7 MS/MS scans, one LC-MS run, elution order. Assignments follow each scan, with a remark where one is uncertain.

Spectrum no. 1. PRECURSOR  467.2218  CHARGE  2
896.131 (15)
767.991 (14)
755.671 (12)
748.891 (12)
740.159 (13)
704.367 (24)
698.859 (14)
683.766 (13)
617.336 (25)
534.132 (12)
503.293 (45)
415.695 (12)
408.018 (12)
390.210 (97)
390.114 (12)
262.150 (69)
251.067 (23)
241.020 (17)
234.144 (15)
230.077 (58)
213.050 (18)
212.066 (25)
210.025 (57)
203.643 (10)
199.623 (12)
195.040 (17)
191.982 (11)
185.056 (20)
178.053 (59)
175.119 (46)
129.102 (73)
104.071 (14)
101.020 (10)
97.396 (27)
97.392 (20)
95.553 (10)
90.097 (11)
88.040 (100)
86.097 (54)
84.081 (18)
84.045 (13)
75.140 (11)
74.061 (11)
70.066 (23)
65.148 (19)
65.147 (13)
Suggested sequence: DNSNLQSR
Assignment confidence: 0.95
Error: -2.3 ppm | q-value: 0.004
Peak annotations:
896.131 (15) unassigned
767.991 (14) unassigned
755.671 (12) unassigned
748.891 (12) unassigned
740.159 (13) unassigned
704.367 (24) y6
698.859 (14) unassigned
683.766 (13) unassigned
617.336 (25) y5
534.132 (12) unassigned
503.293 (45) y4
415.695 (12) unassigned
408.018 (12) unassigned
390.210 (97) y3
390.114 (12) unassigned
262.150 (69) y2
251.067 (23) unassigned
241.020 (17) unassigned
234.144 (15) unassigned
230.077 (58) b2
213.050 (18) b2-NH3
212.066 (25) b2-H2O
210.025 (57) unassigned
203.643 (10) unassigned
199.623 (12) unassigned
195.040 (17) unassigned
191.982 (11) unassigned
185.056 (20) unassigned
178.053 (59) unassigned
175.119 (46) y1
129.102 (73) unassigned
104.071 (14) unassigned
101.020 (10) unassigned
97.396 (27) unassigned
97.392 (20) unassigned
95.553 (10) unassigned
90.097 (11) unassigned
88.040 (100) a1
86.097 (54) imm L/I
84.081 (18) unassigned
84.045 (13) imm Q-NH3
75.140 (11) unassigned
74.061 (11) unassigned
70.066 (23) unassigned
65.148 (19) unassigned
65.147 (13) unassigned

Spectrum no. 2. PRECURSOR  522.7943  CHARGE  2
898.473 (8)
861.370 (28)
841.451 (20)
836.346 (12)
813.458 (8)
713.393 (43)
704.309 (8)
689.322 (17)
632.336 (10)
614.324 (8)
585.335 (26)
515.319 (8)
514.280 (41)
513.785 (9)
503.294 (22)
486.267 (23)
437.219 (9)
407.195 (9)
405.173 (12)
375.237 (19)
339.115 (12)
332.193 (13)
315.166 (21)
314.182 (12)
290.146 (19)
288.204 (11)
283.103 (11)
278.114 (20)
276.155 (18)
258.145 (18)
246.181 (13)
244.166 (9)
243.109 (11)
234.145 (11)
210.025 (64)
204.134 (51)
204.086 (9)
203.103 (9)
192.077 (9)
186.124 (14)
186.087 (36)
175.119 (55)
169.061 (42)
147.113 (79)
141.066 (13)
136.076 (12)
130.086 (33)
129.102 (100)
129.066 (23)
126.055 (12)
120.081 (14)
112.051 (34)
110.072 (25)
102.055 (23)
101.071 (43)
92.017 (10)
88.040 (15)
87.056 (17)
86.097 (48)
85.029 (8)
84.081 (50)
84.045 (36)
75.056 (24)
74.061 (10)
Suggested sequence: RLSEVQQGK
Assignment confidence: 0.90
Error: +1.6 ppm | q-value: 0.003
Peak annotations:
898.473 (8) b8
861.370 (28) unassigned
841.451 (20) b7
836.346 (12) unassigned
813.458 (8) a7
713.393 (43) b6
704.309 (8) unassigned
689.322 (17) unassigned
632.336 (10) unassigned
614.324 (8) unassigned
585.335 (26) b5
515.319 (8) unassigned
514.280 (41) precursor-NH3 2+
513.785 (9) precursor-H2O 2+
503.294 (22) unassigned
486.267 (23) b4
437.219 (9) unassigned
407.195 (9) unassigned
405.173 (12) unassigned
375.237 (19) unassigned
339.115 (12) unassigned
332.193 (13) y3
315.166 (21) y3-NH3
314.182 (12) y3-H2O
290.146 (19) unassigned
288.204 (11) unassigned
283.103 (11) unassigned
278.114 (20) unassigned
276.155 (18) unassigned
258.145 (18) unassigned
246.181 (13) unassigned
244.166 (9) unassigned
243.109 (11) unassigned
234.145 (11) unassigned
210.025 (64) unassigned
204.134 (51) y2
204.086 (9) unassigned
203.103 (9) unassigned
192.077 (9) unassigned
186.124 (14) y2-H2O
186.087 (36) unassigned
175.119 (55) unassigned
169.061 (42) unassigned
147.113 (79) y1
141.066 (13) unassigned
136.076 (12) unassigned
130.086 (33) y1-NH3
129.102 (100) y1-H2O
129.066 (23) unassigned
126.055 (12) unassigned
120.081 (14) unassigned
112.051 (34) unassigned
110.072 (25) unassigned
102.055 (23) imm E
101.071 (43) imm Q
92.017 (10) unassigned
88.040 (15) unassigned
87.056 (17) unassigned
86.097 (48) imm L/I
85.029 (8) unassigned
84.081 (50) imm K-NH3
84.045 (36) imm E-H2O
75.056 (24) unassigned
74.061 (10) unassigned

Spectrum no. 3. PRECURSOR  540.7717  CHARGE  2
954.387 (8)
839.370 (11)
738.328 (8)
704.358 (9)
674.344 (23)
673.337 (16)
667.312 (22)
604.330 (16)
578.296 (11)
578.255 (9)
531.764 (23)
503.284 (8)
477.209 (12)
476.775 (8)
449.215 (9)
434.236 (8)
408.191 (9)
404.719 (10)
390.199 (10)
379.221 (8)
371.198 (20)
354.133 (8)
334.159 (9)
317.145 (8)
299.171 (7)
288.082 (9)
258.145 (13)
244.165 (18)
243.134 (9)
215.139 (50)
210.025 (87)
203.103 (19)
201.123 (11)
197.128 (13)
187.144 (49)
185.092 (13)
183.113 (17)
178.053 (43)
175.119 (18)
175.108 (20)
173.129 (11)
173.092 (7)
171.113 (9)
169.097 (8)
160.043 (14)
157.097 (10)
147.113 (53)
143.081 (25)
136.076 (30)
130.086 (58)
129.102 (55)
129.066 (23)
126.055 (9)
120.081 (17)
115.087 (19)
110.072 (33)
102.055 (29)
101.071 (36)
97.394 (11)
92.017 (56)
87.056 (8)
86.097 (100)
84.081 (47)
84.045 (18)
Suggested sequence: [Gln->pyro-Glu]-QVEHTLNEK
Assignment confidence: 0.65
Peak annotations:
954.387 (8) unassigned
839.370 (11) unassigned
738.328 (8) unassigned
704.358 (9) unassigned
674.344 (23) unassigned
673.337 (16) b6-H2O
667.312 (22) unassigned
604.330 (16) y5
578.296 (11) unassigned
578.255 (9) b5
531.764 (23) precursor-H2O 2+
503.284 (8) y4
477.209 (12) b4
476.775 (8) unassigned
449.215 (9) a4
434.236 (8) unassigned
408.191 (9) unassigned
404.719 (10) unassigned
390.199 (10) y3
379.221 (8) unassigned
371.198 (20) y6 2+
354.133 (8) unassigned
334.159 (9) unassigned
317.145 (8) unassigned
299.171 (7) unassigned
288.082 (9) unassigned
258.145 (13) y2-H2O
244.165 (18) unassigned
243.134 (9) unassigned
215.139 (50) unassigned
210.025 (87) unassigned
203.103 (19) unassigned
201.123 (11) unassigned
197.128 (13) unassigned
187.144 (49) unassigned
185.092 (13) unassigned
183.113 (17) a2
178.053 (43) unassigned
175.119 (18) unassigned
175.108 (20) unassigned
173.129 (11) unassigned
173.092 (7) unassigned
171.113 (9) unassigned
169.097 (8) unassigned
160.043 (14) unassigned
157.097 (10) unassigned
147.113 (53) y1
143.081 (25) unassigned
136.076 (30) unassigned
130.086 (58) y1-NH3
129.102 (55) y1-H2O
129.066 (23) unassigned
126.055 (9) unassigned
120.081 (17) unassigned
115.087 (19) unassigned
110.072 (33) imm H
102.055 (29) imm E
101.071 (36) imm Q
97.394 (11) unassigned
92.017 (56) unassigned
87.056 (8) imm N
86.097 (100) imm L/I
84.081 (47) imm K-NH3
84.045 (18) a1

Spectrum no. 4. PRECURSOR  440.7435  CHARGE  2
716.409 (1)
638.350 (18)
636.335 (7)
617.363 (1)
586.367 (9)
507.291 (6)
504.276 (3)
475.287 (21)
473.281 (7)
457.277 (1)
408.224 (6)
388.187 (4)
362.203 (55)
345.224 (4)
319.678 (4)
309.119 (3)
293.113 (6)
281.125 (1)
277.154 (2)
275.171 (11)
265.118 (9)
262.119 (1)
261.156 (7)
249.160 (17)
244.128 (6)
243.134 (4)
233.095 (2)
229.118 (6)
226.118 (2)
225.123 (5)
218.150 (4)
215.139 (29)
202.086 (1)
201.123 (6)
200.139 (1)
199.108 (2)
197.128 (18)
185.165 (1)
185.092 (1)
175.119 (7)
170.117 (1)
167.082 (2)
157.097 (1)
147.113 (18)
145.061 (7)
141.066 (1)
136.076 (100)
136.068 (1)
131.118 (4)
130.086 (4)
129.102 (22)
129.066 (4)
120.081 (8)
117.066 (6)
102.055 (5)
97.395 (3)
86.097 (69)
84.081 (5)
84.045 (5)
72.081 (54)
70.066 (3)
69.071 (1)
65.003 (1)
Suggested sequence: ELYISGAK
Assignment confidence: 0.95
Error: +2.6 ppm | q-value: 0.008
Peak annotations:
716.409 (1) unassigned
638.350 (18) y6
636.335 (7) unassigned
617.363 (1) unassigned
586.367 (9) unassigned
507.291 (6) unassigned
504.276 (3) unassigned
475.287 (21) y5
473.281 (7) unassigned
457.277 (1) y5-H2O
408.224 (6) unassigned
388.187 (4) b3-H2O
362.203 (55) y4
345.224 (4) unassigned
319.678 (4) y6 2+
309.119 (3) unassigned
293.113 (6) unassigned
281.125 (1) unassigned
277.154 (2) int LY
275.171 (11) y3
265.118 (9) unassigned
262.119 (1) unassigned
261.156 (7) unassigned
249.160 (17) int LY-CO
244.128 (6) unassigned
243.134 (4) b2
233.095 (2) unassigned
229.118 (6) unassigned
226.118 (2) unassigned
225.123 (5) b2-H2O
218.150 (4) y2
215.139 (29) a2
202.086 (1) unassigned
201.123 (6) y2-NH3
200.139 (1) y2-H2O
199.108 (2) unassigned
197.128 (18) unassigned
185.165 (1) unassigned
185.092 (1) unassigned
175.119 (7) unassigned
170.117 (1) unassigned
167.082 (2) unassigned
157.097 (1) unassigned
147.113 (18) y1
145.061 (7) int SG
141.066 (1) unassigned
136.076 (100) imm Y
136.068 (1) unassigned
131.118 (4) unassigned
130.086 (4) y1-NH3
129.102 (22) y1-H2O
129.066 (4) int GA
120.081 (8) unassigned
117.066 (6) int SG-CO
102.055 (5) a1
97.395 (3) unassigned
86.097 (69) imm L/I
84.081 (5) imm K-NH3
84.045 (5) imm E-H2O
72.081 (54) unassigned
70.066 (3) unassigned
69.071 (1) unassigned
65.003 (1) unassigned

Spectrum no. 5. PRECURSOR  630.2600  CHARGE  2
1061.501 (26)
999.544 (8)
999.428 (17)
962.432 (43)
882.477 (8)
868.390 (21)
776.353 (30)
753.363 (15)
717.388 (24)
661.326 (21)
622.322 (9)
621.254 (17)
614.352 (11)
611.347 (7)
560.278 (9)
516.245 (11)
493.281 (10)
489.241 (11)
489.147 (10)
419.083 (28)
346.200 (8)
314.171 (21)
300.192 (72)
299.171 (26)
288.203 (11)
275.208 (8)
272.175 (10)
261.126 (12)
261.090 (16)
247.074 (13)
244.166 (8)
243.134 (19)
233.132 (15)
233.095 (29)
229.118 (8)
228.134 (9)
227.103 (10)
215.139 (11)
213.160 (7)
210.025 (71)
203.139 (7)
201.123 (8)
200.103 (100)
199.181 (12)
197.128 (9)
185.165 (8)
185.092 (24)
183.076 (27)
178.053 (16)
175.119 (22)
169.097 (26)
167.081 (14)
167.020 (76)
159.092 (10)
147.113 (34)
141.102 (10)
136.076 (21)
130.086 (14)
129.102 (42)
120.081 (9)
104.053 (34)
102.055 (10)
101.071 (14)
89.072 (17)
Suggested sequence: EMMDMESMKK
Assignment confidence: 0.98
Error: -0.9 ppm | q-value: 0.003
Peak annotations:
1061.501 (26) unassigned
999.544 (8) unassigned
999.428 (17) y8
962.432 (43) unassigned
882.477 (8) unassigned
868.390 (21) y7
776.353 (30) unassigned
753.363 (15) y6
717.388 (24) unassigned
661.326 (21) unassigned
622.322 (9) y5
621.254 (17) precursor-H2O 2+
614.352 (11) unassigned
611.347 (7) unassigned
560.278 (9) unassigned
516.245 (11) unassigned
493.281 (10) y4
489.241 (11) unassigned
489.147 (10) b4-H2O
419.083 (28) unassigned
346.200 (8) unassigned
314.171 (21) unassigned
300.192 (72) unassigned
299.171 (26) unassigned
288.203 (11) unassigned
275.208 (8) y2
272.175 (10) unassigned
261.126 (12) unassigned
261.090 (16) b2
247.074 (13) unassigned
244.166 (8) unassigned
243.134 (19) unassigned
233.132 (15) unassigned
233.095 (29) a2
229.118 (8) unassigned
228.134 (9) unassigned
227.103 (10) unassigned
215.139 (11) unassigned
213.160 (7) unassigned
210.025 (71) unassigned
203.139 (7) unassigned
201.123 (8) unassigned
200.103 (100) unassigned
199.181 (12) unassigned
197.128 (9) unassigned
185.165 (8) unassigned
185.092 (24) unassigned
183.076 (27) unassigned
178.053 (16) unassigned
175.119 (22) unassigned
169.097 (26) unassigned
167.081 (14) unassigned
167.020 (76) unassigned
159.092 (10) unassigned
147.113 (34) y1
141.102 (10) unassigned
136.076 (21) unassigned
130.086 (14) y1-NH3
129.102 (42) y1-H2O
120.081 (9) unassigned
104.053 (34) imm M
102.055 (10) a1
101.071 (14) unassigned
89.072 (17) unassigned
Further peaks fit a co-eluting peptide: AQVWDTAGQER (2+, m/z 630.80): y1 175.119, b2 200.103, b3 299.171, y4 489.241, y5 560.278, y6 661.326, y7 776.353, y8 962.432, y9 1061.501

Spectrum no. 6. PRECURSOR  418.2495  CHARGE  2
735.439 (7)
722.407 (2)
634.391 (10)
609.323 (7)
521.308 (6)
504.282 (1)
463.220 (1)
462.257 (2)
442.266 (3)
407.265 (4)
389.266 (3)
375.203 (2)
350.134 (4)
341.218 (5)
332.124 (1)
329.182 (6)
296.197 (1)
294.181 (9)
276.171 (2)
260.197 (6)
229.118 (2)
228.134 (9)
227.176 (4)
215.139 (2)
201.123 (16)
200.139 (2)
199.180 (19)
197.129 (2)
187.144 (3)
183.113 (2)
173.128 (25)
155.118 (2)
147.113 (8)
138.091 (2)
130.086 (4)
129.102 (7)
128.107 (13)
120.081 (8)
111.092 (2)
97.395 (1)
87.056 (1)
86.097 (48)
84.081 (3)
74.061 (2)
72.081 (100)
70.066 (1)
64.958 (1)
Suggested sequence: LLFSDLK
Assignment confidence: 0.85
Error: -0.8 ppm | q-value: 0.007
Peak annotations:
735.439 (7) unassigned
722.407 (2) y6
634.391 (10) unassigned
609.323 (7) y5
521.308 (6) unassigned
504.282 (1) unassigned
463.220 (1) int LFSD
462.257 (2) y4
442.266 (3) unassigned
407.265 (4) unassigned
389.266 (3) unassigned
375.203 (2) unassigned
350.134 (4) int FSD
341.218 (5) unassigned
332.124 (1) int FSD-H2O
329.182 (6) unassigned
296.197 (1) unassigned
294.181 (9) unassigned
276.171 (2) unassigned
260.197 (6) y2
229.118 (2) unassigned
228.134 (9) unassigned
227.176 (4) b2
215.139 (2) unassigned
201.123 (16) unassigned
200.139 (2) unassigned
199.180 (19) a2
197.129 (2) unassigned
187.144 (3) unassigned
183.113 (2) unassigned
173.128 (25) unassigned
155.118 (2) unassigned
147.113 (8) y1
138.091 (2) unassigned
130.086 (4) y1-NH3
129.102 (7) y1-H2O
128.107 (13) unassigned
120.081 (8) imm F
111.092 (2) unassigned
97.395 (1) unassigned
87.056 (1) unassigned
86.097 (48) imm L/I
84.081 (3) imm K-NH3
74.061 (2) unassigned
72.081 (100) unassigned
70.066 (1) unassigned
64.958 (1) unassigned

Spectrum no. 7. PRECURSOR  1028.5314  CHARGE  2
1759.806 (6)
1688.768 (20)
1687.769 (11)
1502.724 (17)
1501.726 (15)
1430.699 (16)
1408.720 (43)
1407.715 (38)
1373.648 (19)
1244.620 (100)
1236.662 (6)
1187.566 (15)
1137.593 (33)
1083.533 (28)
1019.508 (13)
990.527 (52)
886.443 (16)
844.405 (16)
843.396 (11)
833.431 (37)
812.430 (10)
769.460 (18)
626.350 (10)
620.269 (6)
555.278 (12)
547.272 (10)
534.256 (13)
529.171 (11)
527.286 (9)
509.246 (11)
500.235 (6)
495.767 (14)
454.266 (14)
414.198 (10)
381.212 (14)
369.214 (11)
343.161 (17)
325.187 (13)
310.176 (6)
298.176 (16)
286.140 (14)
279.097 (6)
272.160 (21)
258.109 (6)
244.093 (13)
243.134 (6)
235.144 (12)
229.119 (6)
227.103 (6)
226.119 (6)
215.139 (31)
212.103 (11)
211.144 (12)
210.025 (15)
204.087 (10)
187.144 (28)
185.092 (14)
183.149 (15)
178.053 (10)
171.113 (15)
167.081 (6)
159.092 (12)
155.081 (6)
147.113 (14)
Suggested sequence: IVGGEVAWPGAWPWQAGFK
Assignment confidence: 0.80
Peak annotations:
1759.806 (6) unassigned
1688.768 (20) unassigned
1687.769 (11) unassigned
1502.724 (17) y13 13C
1501.726 (15) y13
1430.699 (16) y12
1408.720 (43) unassigned
1407.715 (38) unassigned
1373.648 (19) unassigned
1244.620 (100) y11
1236.662 (6) unassigned
1187.566 (15) unassigned
1137.593 (33) unassigned
1083.533 (28) unassigned
1019.508 (13) y8
990.527 (52) unassigned
886.443 (16) unassigned
844.405 (16) unassigned
843.396 (11) unassigned
833.431 (37) y7
812.430 (10) b8
769.460 (18) unassigned
626.350 (10) b7
620.269 (6) unassigned
555.278 (12) unassigned
547.272 (10) unassigned
534.256 (13) unassigned
529.171 (11) unassigned
527.286 (9) unassigned
509.246 (11) unassigned
500.235 (6) unassigned
495.767 (14) unassigned
454.266 (14) unassigned
414.198 (10) unassigned
381.212 (14) unassigned
369.214 (11) unassigned
343.161 (17) int VGGE
325.187 (13) unassigned
310.176 (6) unassigned
298.176 (16) unassigned
286.140 (14) int GEV
279.097 (6) unassigned
272.160 (21) unassigned
258.109 (6) unassigned
244.093 (13) int GGE
243.134 (6) unassigned
235.144 (12) unassigned
229.119 (6) unassigned
227.103 (6) unassigned
226.119 (6) int PGA
215.139 (31) unassigned
212.103 (11) unassigned
211.144 (12) unassigned
210.025 (15) unassigned
204.087 (10) unassigned
187.144 (28) unassigned
185.092 (14) unassigned
183.149 (15) unassigned
178.053 (10) unassigned
171.113 (15) unassigned
167.081 (6) unassigned
159.092 (12) imm W
155.081 (6) unassigned
147.113 (14) y1

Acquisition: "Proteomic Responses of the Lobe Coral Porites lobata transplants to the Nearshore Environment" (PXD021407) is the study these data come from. The sample was taken from Porites lobata. Reciprocal transplant experiment with lobe coral colonies from a polluted nearshore site and a less polluted offshore site, testing whether the populations are locally adapted. Fragments of three colonies per population were back- or cross-transplanted for 30 days (4 origin-by-site treatments) and the coral host proteome was compared. Sample details: material: coral fragment; extract: host S9 post-mitochondrial protein fraction, tryptic digest. Digested with trypsin. The measurements used Q Exactive as the mass spectrometer and HCD for fragmentation.